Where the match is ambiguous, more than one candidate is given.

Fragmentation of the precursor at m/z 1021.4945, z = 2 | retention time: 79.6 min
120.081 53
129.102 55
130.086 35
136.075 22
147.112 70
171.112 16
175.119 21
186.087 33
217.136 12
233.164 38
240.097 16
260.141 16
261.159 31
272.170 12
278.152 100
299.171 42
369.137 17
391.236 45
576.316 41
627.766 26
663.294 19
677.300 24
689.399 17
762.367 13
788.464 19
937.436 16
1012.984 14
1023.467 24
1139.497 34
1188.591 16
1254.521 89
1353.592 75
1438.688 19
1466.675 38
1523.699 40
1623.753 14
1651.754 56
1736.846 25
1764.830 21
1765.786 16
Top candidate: LFEEFRDSDDVLGQIMK
Confidence: almost certain, 99%
Alternative assignments: none in contention
Modified residues: none
Elemental formula: C90H140N22O30S
Theoretical neutral mass: 2040.9826 Da
Mass error: -4.0 ppm
Matched intensity: 85%
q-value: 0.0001
Protein: Protein timeless homolog (Timeless, Q9R1X4)
Residues: 895-911
Marked peaks:
120.081 53 F immonium
129.102 55 y1-H2O
130.086 35 y1-NH3
136.075 22 ?
147.112 70 y1
171.112 16 int. LG
175.119 21 ?
186.087 33 int. GQ
217.136 12 ?
233.164 38 a2
240.097 16 ?
260.141 16 y2-H2O
261.159 31 b2
272.170 12 ?
278.152 100 y2
299.171 42 int. LGQ
369.137 17 ?
391.236 45 y3
576.316 41 y5
627.766 26 b10++
663.294 19 ?
677.300 24 b11++
689.399 17 y6
762.367 13 ?
788.464 19 y7
937.436 16 b7
1012.984 14 parent-NH3++
1023.467 24 ?
1139.497 34 b9
1188.591 16 ?
1254.521 89 b10
1353.592 75 b11
1438.688 19 a12
1466.675 38 b12
1523.699 40 b13
1623.753 14 a14
1651.754 56 b14
1736.846 25 a15
1764.830 21 b15
1765.786 16 ?

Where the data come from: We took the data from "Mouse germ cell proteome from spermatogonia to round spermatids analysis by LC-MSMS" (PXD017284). Sample from Mus musculus. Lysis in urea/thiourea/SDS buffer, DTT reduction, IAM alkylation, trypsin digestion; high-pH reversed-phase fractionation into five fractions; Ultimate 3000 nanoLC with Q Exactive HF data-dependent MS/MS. Sample conditions: material: male germ cells; fraction: fraction 2. Enzymatic digestion was performed using trypsin. How were the spectra acquired? On Q Exactive HF, using HCD.